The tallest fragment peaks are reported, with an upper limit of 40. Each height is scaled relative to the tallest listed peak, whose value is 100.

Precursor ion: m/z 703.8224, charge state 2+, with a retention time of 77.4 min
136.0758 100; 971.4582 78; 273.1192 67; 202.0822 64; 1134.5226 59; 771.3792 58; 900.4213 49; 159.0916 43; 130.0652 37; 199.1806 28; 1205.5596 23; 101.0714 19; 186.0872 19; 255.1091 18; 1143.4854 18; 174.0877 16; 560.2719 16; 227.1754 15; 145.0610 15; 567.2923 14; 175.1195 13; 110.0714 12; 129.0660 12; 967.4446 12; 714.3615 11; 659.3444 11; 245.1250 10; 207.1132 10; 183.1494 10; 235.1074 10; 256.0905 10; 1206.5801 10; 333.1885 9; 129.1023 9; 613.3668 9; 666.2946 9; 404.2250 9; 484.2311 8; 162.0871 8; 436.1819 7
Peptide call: NSAYAEGFYAGTR
Probability: 0.99
Precursor error: +2.8 ppm; Matched intensity: 70%; Bond coverage: 10 of 12; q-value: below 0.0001; Measured neutral mass: 1405.630 Da; Stretches of unproven order: N1-S2, G11-T12
Peak assignments: {"101.0714": "internal-AG-CO", "129.0660": "internal-AG", "136.0758": "immonium Y", "174.0877": "a2", "175.1195": "y1", "202.0822": "b2", "207.1132": "internal-AY-CO", "235.1074": "internal-AY", "245.1250": "a3", "255.1091": "b3-H2O", "256.0905": "b3-NH3", "273.1192": "b3", "333.1885": "y3", "404.2250": "y4", "436.1819": "b4", "567.2923": "y5", "714.3615": "y6", "771.3792": "y7", "900.4213": "y8", "971.4582": "y9", "1134.5226": "y10", "1205.5596": "y11"}

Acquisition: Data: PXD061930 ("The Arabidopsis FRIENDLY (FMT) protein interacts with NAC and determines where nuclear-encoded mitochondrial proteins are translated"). The sample is from Arabidopsis thaliana. Conditions of this sample: material: seedlings; time: 8 days growth, 6 h biotin labelling; medium: liquid medium; extract: streptavidin-purified biotinylated proteins, on-bead trypsin digest. Proteins were proteolysed with trypsin. MS/MS acquired on Q Exactive Plus.